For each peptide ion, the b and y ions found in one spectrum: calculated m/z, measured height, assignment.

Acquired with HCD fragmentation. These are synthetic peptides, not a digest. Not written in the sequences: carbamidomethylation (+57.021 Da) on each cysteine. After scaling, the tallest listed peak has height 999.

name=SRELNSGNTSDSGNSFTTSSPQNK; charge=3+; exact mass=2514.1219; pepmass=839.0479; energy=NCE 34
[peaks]
147.113, 87 (y1+)
261.156, 346 (y2+)
373.183, 75 (b3+)
480.231, 77 (b9++)
486.267, 999 (y4+)
573.299, 259 (y5+)
600.310, 230 (b5+)
660.331, 298 (y6+)
687.342, 74 (b6+)
744.363, 279 (b7+)
761.379, 360 (y7+)
858.406, 382 (b8+)
862.427, 564 (y8+)
959.454, 98 (b9+)
1009.495, 154 (y9+)
1096.527, 168 (y10+)
1161.513, 265 (b11+)
1305.567, 122 (b13+)
END

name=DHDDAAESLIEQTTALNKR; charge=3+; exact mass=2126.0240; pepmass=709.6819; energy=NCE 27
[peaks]
175.119, 157 (y1+)
253.093, 827 (b2+)
301.193, 28 (y5++)
303.214, 40 (y2+)
351.716, 58 (y6++)
368.120, 206 (b3+)
402.240, 106 (y7++)
417.257, 136 (y3+)
421.152, 95 (b8++)
466.270, 156 (y8++)
477.694, 163 (b9++)
483.147, 120 (b4+)
530.341, 184 (y4+)
530.791, 256 (y9++)
534.236, 188 (b10++)
554.184, 136 (b5+)
587.333, 170 (y10++)
598.757, 84 (b11++)
601.378, 243 (y5+)
625.221, 127 (b6+)
643.875, 48 (y11++)
687.391, 134 (y12++)
702.426, 486 (y6+)
713.310, 51 (b13++)
751.912, 107 (y13++)
754.264, 203 (b7+)
787.431, 231 (y14++)
803.473, 505 (y7+)
822.949, 184 (y15++)
841.296, 345 (b8+)
880.463, 302 (y16++)
931.532, 439 (y8+)
937.976, 999 (y17++)
954.380, 374 (b9+)
1060.575, 555 (y9+)
1067.464, 210 (b10+)
1173.659, 132 (y10+)
1196.507, 147 (b11+)
1373.775, 27 (y12+)
END

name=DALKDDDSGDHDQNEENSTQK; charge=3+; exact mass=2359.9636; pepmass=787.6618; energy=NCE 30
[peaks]
147.113, 174 (y1+)
187.071, 267 (b2+)
275.171, 116 (y2+)
300.155, 93 (b3+)
376.219, 116 (y3+)
463.251, 77 (y4+)
543.277, 108 (b5+)
577.294, 120 (y5+)
585.239, 128 (b11++)
642.752, 295 (b12++)
658.304, 110 (b6+)
665.287, 251 (y11++)
706.337, 165 (y6+)
706.782, 138 (b13++)
763.803, 90 (b14++)
773.331, 266 (b7+)
794.827, 421 (y14++)
828.324, 87 (b15++)
835.379, 142 (y7+)
852.341, 195 (y15++)
892.846, 148 (b16++)
909.854, 195 (y16++)
949.422, 200 (y8+)
949.867, 153 (b17++)
967.368, 999 (y17++)
993.383, 75 (b18++)
1031.415, 555 (y18++)
1032.412, 430 (b10+)
1043.907, 62 (b19++)
1077.481, 125 (y9+)
1087.957, 93 (y19++)
1192.508, 215 (y10+)
END